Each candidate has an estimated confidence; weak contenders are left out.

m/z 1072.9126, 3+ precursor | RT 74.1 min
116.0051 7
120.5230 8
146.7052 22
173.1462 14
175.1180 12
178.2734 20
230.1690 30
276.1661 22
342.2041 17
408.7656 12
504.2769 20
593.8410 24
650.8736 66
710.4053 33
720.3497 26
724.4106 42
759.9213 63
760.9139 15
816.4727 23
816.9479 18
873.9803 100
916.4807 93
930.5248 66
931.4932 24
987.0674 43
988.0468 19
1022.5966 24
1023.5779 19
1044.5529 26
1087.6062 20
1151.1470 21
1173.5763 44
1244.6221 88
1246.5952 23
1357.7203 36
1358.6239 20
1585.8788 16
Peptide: [+229.1629]-QK[+229.1629]EVNENFAIDLIAEQPVSEVETR, probability 99%
Modified residues: a TMT 6/10/11-plex tag on the N-terminus and a TMT 6/10/11-plex tag on K2 | Precursor mass error: +2.5 ppm | Backbone bonds with an ion: 15 of 23 | Residues whose order the peaks leave open: Q1-E6, P17-V18, S19-E20, V21-E22
Assigned peaks: 175.1180: y1, 276.1661: y2, 342.2041: internal IDL, 504.2769: y4, 593.8410: b6^2, 650.8736: b7^2, 720.3497: y6, 724.4106: b8^2, 759.9213: b9^2, 816.4727: b10^2, 873.9803: b11^2, 916.4807: y8, 930.5248: b12^2, 987.0674: b13^2, 1022.5966: b14^2, 1044.5529: y9, 1151.1470: b16^2, 1173.5763: y10, 1244.6221: y11, 1357.7203: y12

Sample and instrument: The study covers Homo sapiens and Rattus norvegicus. Digested with Arg-C. Instrument used: Orbitrap Fusion Lumos. Fragmentation used: HCD.